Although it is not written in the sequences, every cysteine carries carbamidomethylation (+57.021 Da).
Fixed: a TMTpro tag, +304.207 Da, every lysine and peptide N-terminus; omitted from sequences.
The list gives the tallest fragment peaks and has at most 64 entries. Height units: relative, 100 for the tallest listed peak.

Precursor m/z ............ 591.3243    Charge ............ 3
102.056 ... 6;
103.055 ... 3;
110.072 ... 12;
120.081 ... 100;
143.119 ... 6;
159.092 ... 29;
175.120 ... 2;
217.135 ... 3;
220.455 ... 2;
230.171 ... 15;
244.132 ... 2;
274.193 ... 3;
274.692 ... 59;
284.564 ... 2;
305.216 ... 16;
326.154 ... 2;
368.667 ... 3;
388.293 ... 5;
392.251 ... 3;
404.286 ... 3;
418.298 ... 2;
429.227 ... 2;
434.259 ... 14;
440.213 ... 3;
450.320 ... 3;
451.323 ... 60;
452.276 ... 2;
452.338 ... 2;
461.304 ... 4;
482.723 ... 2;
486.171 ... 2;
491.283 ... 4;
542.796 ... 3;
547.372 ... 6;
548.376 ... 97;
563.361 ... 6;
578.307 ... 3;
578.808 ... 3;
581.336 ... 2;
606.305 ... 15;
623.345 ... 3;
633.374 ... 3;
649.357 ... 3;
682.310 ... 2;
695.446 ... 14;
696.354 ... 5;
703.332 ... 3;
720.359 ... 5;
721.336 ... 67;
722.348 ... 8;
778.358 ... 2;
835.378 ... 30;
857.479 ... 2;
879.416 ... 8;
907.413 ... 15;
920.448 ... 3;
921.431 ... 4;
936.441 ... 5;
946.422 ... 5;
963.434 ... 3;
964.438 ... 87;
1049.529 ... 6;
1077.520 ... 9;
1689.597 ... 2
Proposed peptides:
* EGDDWGIFPK: 99%
Mass error: +4.1 ppm
Intensity explained: 77%
Backbone bonds with an ion: 9 of 9
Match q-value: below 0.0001
Taxon: Mus musculus
Observed mass: 1770.951 Da
Ion assignments: imm E = 102.056, imm F = 120.081, imm W = 159.092, y2++ = 274.692, whole tag = 305.216, b1 = 434.259, y1 = 451.323, b2 = 491.283, y2 = 548.376, b3 = 606.305, y3 = 695.446, b4-H2O = 703.332, b4 = 721.336, a5 = 879.416, b5 = 907.413, a6 = 936.441, b6-H2O = 946.422, b6 = 964.438, a7 = 1049.529, b7 = 1077.520

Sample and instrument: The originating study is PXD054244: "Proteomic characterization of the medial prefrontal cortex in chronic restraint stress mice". The analysed material came from Mus musculus. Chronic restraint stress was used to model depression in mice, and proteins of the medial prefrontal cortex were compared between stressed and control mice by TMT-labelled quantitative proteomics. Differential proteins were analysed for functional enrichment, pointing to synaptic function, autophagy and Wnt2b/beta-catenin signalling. Enzyme used for proteolysis: trypsin. Acquired on Orbitrap Fusion Lumos.